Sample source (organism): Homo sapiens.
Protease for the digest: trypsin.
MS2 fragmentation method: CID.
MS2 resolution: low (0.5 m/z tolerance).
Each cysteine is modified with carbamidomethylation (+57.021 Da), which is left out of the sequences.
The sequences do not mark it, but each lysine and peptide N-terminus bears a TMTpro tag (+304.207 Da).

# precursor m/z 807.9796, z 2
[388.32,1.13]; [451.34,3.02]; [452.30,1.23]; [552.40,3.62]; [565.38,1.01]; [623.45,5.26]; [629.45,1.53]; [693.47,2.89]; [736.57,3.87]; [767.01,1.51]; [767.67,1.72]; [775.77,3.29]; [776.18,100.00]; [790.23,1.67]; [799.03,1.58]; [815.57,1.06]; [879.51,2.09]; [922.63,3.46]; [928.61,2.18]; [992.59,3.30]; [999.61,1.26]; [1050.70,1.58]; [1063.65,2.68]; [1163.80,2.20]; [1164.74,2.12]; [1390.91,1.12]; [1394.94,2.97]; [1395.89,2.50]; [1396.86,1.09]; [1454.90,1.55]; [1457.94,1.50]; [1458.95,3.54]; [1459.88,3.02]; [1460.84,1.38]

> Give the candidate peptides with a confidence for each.
M(ox)LQWLATK - 99%

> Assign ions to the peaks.
| m/z | ion |
|---|---|
| 623.45 | y3 |
| 736.57 | y4 |
| 552.40 | y2 |
| 922.63 | y5 |
| 992.59 | b5 |
| 451.34 | y1 |
| 693.47 | b3 |
| 1063.65 | b6 |
| 1163.80 | y7 |
| 1164.74 | b7 |
| 879.51 | b4 |
| 565.38 | b2 |